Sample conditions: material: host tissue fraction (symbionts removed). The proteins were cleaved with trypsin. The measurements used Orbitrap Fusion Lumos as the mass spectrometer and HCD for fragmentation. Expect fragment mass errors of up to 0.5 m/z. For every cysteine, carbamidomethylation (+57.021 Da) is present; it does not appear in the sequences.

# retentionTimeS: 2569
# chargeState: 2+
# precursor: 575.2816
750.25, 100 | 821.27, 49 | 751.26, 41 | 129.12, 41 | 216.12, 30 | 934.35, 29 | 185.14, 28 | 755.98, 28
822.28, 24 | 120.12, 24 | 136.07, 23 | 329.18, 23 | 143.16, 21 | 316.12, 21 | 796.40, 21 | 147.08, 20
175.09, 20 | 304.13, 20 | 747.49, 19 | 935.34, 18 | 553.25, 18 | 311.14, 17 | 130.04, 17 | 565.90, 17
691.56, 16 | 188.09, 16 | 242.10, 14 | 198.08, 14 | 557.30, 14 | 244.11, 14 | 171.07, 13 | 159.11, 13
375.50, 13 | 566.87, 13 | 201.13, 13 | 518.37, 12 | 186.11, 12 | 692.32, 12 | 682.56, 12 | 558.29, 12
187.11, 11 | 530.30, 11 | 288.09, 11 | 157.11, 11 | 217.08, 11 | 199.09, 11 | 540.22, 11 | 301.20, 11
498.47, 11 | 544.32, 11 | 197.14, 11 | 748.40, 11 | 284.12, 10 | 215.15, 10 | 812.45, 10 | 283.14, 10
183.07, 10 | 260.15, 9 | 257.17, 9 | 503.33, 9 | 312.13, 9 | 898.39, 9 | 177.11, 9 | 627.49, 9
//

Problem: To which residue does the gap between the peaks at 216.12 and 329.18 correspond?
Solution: Observed difference: 113.06. Matching residue: leucine or isoleucine (L/I). Residue mass: 113.08.

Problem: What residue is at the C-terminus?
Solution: R = arginine.

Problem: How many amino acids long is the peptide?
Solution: The peptide is 10 residues long.

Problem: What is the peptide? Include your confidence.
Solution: NTLAPSFDER (0.99)

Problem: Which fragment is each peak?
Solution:
  175.09 y1
  304.13 y2
  750.25 y6
  821.27 y7
  934.35 y8
  518.37 y9^2
  216.12 b2
  329.18 b3
  157.11 y1-H2O
  198.08 b2-H2O
  311.14 b3-H2O
  188.09 a2
  301.20 a3
  120.12 imm. F
  751.26 y6 M+1
  822.28 y7 M+1
  935.34 y8 M+1

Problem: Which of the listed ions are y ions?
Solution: y1, y2, y6, y7, y8 and y9.